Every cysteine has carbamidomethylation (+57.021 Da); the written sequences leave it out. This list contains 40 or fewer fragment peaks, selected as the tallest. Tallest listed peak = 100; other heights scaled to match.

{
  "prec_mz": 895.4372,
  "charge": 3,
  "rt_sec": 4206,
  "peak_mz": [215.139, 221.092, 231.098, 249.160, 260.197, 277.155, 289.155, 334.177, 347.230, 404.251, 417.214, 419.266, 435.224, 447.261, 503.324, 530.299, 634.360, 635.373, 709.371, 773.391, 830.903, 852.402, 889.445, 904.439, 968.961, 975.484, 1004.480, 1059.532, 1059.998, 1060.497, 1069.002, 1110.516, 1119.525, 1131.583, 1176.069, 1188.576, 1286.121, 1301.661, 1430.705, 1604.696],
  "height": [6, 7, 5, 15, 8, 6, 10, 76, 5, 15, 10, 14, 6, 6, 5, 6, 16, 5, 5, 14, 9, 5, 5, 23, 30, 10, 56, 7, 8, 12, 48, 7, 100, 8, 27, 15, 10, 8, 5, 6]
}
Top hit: LGYLTEAEFDEWVRPEDMVGSLK
Reliability: confident, 99%
Alternative assignments: -
Monoisotopic mass: 2683.2840 Da; Error: +2.2 ppm; Explained intensity: 88%; Bonds covered: 16 of 22; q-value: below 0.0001; Source protein: Fumarate hydratase class II (fumC, Q7N4H8); Taxon: Photorhabdus laumondii
Fragment assignments:
215.139	int LT
221.092	int GY
231.098	int TE
249.160	int YL-CO
260.197	y2
277.155	int YL
334.177	b3
347.230	y3
404.251	y4
419.266	a4
435.224	int GYLT
447.261	b4
503.324	y5
530.299	b5-H2O
634.360	y6
635.373	y6 iso1
773.391	y13++
830.903	y14++
904.439	y15++
968.961	y16++
975.484	y9
1004.480	y17++
1059.998	y18-H2O++
1060.497	y18-NH3++
1069.002	y18++
1110.516	y19-H2O++
1119.525	y19++
1131.583	y10
1176.069	y20++
1286.121	y22++
Looks chimeric with: FDVEIEEDLVEEVAR (2+), giving y9 1059.532, y10 1188.576, y11 1301.661, y12 1430.705

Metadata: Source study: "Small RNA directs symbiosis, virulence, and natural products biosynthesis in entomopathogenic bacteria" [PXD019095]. The sample material stems from Photorhabdus laumondii. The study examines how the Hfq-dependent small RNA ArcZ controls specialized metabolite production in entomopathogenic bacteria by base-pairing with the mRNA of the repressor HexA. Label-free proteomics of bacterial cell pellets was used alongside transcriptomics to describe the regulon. Proteins were proteolysed with trypsin. Acquisition was done on Q Exactive.